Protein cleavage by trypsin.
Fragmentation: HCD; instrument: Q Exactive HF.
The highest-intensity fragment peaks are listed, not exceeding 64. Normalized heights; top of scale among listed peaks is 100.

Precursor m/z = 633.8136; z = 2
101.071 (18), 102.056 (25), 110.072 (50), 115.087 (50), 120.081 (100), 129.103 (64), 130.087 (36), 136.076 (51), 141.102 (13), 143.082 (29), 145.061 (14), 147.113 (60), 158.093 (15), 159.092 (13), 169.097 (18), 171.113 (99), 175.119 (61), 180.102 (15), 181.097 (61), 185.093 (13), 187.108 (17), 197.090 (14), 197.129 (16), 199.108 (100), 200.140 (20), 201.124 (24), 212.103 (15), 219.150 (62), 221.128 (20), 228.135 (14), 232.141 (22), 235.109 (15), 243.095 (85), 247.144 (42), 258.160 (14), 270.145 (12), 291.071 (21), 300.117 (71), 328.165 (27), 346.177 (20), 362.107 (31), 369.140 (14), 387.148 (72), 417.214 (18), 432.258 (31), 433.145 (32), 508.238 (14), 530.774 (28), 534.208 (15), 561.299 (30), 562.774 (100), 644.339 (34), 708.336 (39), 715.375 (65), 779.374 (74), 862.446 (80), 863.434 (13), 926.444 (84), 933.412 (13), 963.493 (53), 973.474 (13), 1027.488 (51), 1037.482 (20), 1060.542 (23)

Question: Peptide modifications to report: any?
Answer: Yes, the peptide has oxidation on M7.

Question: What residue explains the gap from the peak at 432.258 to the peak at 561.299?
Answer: The match is glutamate (E): gap 129.041, residue mass 129.043.

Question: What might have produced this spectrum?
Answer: AAPTFAM(ox)ESLGR
How sure: 0.99

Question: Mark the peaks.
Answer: y1 = 175.12, y2 = 232.14, y4 = 432.26, y5 = 561.30, y6 = 708.34, y7 = 779.37, y8 = 926.44, y9 = 1027.49, y10(2+) = 562.77, b2 = 143.08, y1-17 = 158.09, y6-64 = 644.34, y7-64 = 715.38, y8-64 = 862.45, y9-64 = 963.49, y10-64 = 1060.54, y10-64(2+) = 530.77, a2 = 115.09, int APT = 270.15, int PTF-18 = 328.17, int PTF = 346.18, int APTF = 417.21, imm. E = 102.06, imm. F = 120.08